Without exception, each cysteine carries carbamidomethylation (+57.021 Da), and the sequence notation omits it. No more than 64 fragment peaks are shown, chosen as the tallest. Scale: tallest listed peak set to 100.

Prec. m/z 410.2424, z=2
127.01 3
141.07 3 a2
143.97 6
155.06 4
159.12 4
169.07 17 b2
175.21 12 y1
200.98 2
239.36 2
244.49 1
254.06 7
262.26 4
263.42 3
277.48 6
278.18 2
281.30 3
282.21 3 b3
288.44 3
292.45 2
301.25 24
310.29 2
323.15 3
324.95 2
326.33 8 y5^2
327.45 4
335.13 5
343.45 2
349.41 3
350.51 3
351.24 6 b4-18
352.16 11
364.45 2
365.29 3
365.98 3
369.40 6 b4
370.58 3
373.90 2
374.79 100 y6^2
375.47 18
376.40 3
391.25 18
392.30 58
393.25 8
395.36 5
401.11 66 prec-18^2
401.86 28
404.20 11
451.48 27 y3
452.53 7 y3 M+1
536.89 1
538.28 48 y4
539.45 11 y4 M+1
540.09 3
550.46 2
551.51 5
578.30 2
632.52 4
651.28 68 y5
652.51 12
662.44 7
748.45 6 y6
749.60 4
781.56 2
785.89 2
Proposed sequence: APLSYLR (firm)
Chemical formula: C38H62N10O10
Calculated mass: 818.4650 Da
Share of listed intensity explained: 55%
Precursor neutral mass: 818.470 Da

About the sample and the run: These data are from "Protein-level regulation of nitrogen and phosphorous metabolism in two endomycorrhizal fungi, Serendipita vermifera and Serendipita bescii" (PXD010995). The material is from Serendipita vermifera MAFF 305830. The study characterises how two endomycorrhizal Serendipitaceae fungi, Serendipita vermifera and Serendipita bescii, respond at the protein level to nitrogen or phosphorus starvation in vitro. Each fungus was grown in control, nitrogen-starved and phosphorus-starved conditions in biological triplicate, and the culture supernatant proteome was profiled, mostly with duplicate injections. Sample details: method: 2D LC-MS/MS, LTQ Orbitrap. Protease used: trypsin. The fragment scans are low resolution (about ±0.5 m/z).